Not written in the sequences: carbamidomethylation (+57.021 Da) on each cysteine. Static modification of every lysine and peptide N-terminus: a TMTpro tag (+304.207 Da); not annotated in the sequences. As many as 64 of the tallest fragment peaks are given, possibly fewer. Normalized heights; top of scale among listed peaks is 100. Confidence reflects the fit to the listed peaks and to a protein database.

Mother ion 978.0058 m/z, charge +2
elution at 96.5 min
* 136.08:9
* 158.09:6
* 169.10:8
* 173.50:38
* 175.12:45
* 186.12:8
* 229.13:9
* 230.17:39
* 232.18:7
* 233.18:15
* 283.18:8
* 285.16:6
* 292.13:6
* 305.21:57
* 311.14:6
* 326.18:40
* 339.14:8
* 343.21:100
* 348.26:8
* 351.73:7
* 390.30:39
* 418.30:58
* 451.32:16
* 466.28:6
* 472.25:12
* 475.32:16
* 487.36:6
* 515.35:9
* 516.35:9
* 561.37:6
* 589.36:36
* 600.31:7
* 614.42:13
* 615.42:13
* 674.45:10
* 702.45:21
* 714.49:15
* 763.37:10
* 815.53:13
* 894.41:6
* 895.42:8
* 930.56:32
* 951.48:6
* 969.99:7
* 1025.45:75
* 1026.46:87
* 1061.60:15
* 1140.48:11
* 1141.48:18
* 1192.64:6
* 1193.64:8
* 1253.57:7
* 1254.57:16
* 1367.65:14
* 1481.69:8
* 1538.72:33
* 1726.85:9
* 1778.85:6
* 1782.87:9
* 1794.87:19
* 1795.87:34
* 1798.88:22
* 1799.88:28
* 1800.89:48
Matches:
1. LGNLLDMMYQEPAR	99%
Chemical formula: C79[13C]7H140N20[15N]2O25S2
Precursor mass error: -0.3 ppm
Matched intensity: 60%
Precursor neutral mass: 1953.997 Da
What each peak is: 136.08 is Y immonium; 158.09 is y1-NH3; 169.10 is int PA; 175.12 is y1; 229.13 is y2-NH3; 285.16 is int GNL; 292.13 is int YQ; 305.21 is tag ion; 326.18 is y3-NH3; 343.21 is y3; 390.30 is a1; 418.30 is b1; 472.25 is y4; 475.32 is b2; 561.37 is a3; 589.36 is b3; 600.31 is y5; 674.45 is a4; 702.45 is b4; 763.37 is y6; 815.53 is b5; 894.41 is y7; 930.56 is b6; 1025.45 is y8; 1026.46 is y8 13C; 1061.60 is b7; 1140.48 is y9; 1192.64 is b8; 1193.64 is b8 13C; 1253.57 is y10

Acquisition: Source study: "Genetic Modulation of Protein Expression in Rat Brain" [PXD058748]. The sample was taken from Rattus norvegicus. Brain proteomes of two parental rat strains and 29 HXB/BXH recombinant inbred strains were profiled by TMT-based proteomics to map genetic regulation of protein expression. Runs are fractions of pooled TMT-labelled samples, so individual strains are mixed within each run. Sample details: material: whole brain. Digestion: trypsin. Fragment spectra were generated by HCD and measured on Orbitrap Fusion.